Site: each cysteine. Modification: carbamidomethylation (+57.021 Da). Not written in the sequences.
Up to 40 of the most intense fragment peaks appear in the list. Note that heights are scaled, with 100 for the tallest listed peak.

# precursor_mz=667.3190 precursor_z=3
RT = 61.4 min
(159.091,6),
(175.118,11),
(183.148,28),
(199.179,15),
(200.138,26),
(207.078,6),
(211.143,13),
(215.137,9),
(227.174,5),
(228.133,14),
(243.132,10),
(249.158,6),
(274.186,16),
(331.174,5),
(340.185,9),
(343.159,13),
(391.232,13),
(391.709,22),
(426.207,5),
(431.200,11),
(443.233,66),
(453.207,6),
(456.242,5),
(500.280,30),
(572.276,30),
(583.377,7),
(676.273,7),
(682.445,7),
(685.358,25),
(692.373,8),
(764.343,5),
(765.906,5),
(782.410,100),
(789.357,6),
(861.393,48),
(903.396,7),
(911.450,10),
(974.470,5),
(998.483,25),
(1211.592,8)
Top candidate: NIDIWM(ox)GGVSEPLEPNGR
Match confidence: fair
Alternative assignments: NIDIW(ox)MGGVSEPLEPNGR [speculative]
Same sequence; the site is what is uncertain.
Protein match: Myeloperoxidase (Mpo, P11247)
Position in protein: 613-630
Observed mass: 1998.935 Da
Identified fragments, taking the likeliest candidate:
imm. W	159.091
y(1)	175.118
internal PL-28	183.148
a(2)	200.138
internal PL	211.143
internal LE-28	215.137
b(2)	228.133
internal LE	243.132
internal EPL	340.185
b(3)	343.159
y(7)^2+	391.709
y(4)-17	426.207
y(4)	443.233
b(4)	456.242
y(5)	572.276
y(6)	685.358
y(14)-17^2+	764.343
y(7)	782.410
b(6)	789.357
b(8)	903.396
y(8)	911.450
y(9)	998.483
y(12)	1211.592

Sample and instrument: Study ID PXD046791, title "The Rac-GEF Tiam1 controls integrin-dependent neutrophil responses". Sampled organism(s): Mus musculus. The study asks how the Rac-GEF Tiam1 controls neutrophil adhesion, migration and effector responses. Proteins binding nucleotide-free GST-Rac1-G15A were pulled down from fMLP-stimulated wild type and Tiam1 knockout mouse neutrophils and identified by mass spectrometry. The sample: material: neutrophils; treatment: fMLP; bait GST-Rac1-G15A; extract: GST-Rac1-G15A pull-down, high-pH reversed-phase fractions. The proteins underwent trypsin digestion. Setup: Orbitrap Fusion Lumos, HCD.